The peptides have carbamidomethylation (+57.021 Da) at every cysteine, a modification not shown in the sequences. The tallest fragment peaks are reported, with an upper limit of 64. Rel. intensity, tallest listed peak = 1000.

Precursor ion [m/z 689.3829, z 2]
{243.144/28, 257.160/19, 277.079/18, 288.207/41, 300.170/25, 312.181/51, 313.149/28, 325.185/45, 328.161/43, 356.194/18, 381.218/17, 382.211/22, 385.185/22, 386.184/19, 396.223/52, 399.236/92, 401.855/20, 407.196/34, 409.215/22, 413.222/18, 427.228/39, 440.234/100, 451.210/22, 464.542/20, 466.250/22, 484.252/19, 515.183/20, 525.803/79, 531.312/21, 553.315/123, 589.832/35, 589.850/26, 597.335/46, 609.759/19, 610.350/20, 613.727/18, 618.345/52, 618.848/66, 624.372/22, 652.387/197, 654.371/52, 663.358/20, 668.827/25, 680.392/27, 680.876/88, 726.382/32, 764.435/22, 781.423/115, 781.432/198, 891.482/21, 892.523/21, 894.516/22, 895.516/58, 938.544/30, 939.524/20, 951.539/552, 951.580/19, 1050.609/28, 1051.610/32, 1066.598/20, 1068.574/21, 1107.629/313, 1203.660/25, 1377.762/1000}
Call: AAGAGVGLEVIQHR
Probability: 99%
Modifications: none
Molecular formula: C59H100N20O18
Explained intensity: 76%
Bond coverage: 12 of 13
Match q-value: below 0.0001
Protein match: SAM-dependent methyltransferase (CCNA_02530, A0A0H3CA07)
Residues: 363-376
Neutral mass: 1376.751 Da
Stretches of unproven order: none
Explained peaks:
* 312.181 = y2 +HR
* 440.234 = y3 +Q
* 553.315 = y4 +I
* 652.387 = y5 +V
* 781.432 = y6 +E
* 894.516 = y7 +L
* 951.539 = y8 +G
* 1050.609 = y9 +V
* 525.803 = y9^2
* 1107.629 = y10 +G
* 589.832 = y11^2 +A
* 618.345 = y12^2 +G
* 328.161 = b5
* 427.228 = b6 +V
* 484.252 = b7 +G
* 597.335 = b8 +L
* 726.382 = b9 +E
* 938.544 = b11 +VI
* 1066.598 = b12 +Q
* 1203.660 = b13 +H
* 409.215 = b6-18
* 399.236 = a6
* 680.392 = p-18^2
* 680.876 = p-17^2
* 1377.762 = p
* 618.848 = y12^2+i
* 1051.610 = y9+i

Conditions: Organism(s): Caulobacter vibrioides NA1000. Recorded for this sample: strain: NA1000; medium: PYE. Proteolysis was carried out with trypsin. MS instrument: timsTOF Pro.